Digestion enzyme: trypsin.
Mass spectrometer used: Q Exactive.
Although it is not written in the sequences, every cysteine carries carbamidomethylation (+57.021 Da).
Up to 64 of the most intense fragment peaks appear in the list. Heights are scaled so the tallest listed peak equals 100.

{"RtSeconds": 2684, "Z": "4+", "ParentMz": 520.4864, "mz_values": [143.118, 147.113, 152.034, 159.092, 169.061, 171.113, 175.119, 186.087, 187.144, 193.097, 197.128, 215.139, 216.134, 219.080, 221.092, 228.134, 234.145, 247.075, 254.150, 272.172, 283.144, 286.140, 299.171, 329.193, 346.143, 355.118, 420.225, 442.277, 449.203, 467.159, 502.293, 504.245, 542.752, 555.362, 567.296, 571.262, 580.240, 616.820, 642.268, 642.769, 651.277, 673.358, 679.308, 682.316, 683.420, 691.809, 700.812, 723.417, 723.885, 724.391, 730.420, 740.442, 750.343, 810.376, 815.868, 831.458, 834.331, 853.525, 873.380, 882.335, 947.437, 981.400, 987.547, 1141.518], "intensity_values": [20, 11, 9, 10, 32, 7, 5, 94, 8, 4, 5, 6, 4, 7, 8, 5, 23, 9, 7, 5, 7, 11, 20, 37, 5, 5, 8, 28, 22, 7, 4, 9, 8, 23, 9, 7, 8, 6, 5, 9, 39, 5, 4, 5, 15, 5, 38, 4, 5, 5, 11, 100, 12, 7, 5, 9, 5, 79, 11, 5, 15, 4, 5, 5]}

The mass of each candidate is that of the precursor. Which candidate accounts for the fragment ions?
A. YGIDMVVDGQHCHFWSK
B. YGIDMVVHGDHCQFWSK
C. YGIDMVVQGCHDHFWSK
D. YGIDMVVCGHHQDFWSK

Choice D (YGIDMVVCGHHQDFWSK).

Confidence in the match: 0.99
Interpreted peaks:
147.11: y1
159.09: immonium W
193.10: a2
216.13: y2-H2O
221.09: b2
234.15: y2
286.14: int GID
346.14: int DMV
355.12: int CGH
420.23: y3
449.20: b4
542.75: y8^2+
567.30: y4
571.26: y9^2+
580.24: b5
642.27: y10-H2O^2+
642.77: y10-NH3^2+
651.28: y10^2+
679.31: b6
682.32: y5
691.81: y11-H2O^2+
700.81: y11^2+
750.34: y12^2+
810.38: y6
815.87: y13^2+
873.38: y14^2+
947.44: y7
1141.52: y9